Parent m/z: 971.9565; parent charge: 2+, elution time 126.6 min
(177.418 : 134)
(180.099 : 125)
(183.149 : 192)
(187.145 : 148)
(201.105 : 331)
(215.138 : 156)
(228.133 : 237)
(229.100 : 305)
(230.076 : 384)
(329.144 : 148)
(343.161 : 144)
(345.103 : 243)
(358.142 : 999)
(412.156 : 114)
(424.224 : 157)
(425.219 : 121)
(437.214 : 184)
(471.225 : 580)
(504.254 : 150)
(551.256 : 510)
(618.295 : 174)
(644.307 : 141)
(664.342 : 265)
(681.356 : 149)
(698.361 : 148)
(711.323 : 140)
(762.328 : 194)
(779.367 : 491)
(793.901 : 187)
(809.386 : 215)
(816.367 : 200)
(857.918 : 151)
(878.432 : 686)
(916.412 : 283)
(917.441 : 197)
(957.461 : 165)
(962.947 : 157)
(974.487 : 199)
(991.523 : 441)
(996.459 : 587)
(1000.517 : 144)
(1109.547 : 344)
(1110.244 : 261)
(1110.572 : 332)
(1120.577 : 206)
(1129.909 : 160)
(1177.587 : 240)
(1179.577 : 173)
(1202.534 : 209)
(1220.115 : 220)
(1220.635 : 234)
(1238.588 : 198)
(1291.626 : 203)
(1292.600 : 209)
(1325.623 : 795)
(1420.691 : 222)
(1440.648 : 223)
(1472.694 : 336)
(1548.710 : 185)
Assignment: unassigned
Neutral mass: 1941.898 Da

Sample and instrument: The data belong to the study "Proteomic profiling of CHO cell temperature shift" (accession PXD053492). The sample was obtained from Cricetulus griseus. The enzyme used for digestion was trypsin. The fragmentation method was HCD, and the measurements were made on Orbitrap Eclipse.